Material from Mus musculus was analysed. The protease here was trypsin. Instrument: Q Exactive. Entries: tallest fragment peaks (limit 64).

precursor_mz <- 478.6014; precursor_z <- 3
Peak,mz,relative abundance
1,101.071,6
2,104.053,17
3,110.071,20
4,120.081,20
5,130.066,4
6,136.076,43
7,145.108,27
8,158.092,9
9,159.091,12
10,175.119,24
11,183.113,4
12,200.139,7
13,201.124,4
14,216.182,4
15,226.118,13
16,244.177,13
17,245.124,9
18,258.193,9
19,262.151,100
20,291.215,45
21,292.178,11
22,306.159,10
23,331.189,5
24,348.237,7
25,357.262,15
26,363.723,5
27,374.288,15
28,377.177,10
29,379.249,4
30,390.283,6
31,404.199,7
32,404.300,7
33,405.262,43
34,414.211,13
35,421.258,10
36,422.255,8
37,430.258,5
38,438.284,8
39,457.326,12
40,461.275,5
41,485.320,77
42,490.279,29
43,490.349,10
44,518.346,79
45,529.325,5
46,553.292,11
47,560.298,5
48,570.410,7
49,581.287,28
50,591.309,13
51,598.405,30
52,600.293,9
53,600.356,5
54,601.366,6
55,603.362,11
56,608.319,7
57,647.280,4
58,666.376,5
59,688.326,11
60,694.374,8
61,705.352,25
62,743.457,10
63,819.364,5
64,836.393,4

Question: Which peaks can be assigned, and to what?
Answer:
ion	m/z
y1	175.119
y2	262.151
y3	377.177
y5	591.309
y6	705.352
y7	836.393
b1	244.177
b2	357.262
b3	485.320
b4	598.405
y1-NH3	158.092
y2-NH3	245.124
y6-NH3	688.326
y7-NH3	819.364
a1	216.182
a3	457.326
a4	570.410
imm. Q	101.071
imm. M	104.053
intact tag	145.108

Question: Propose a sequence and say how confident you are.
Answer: (itraq4)-VLQLMNLTDSR
Assignment confidence: confident

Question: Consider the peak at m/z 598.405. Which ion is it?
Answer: Peak at m/z 598.405, assigned b4: the first 4 residues (VLQL), charge 1+.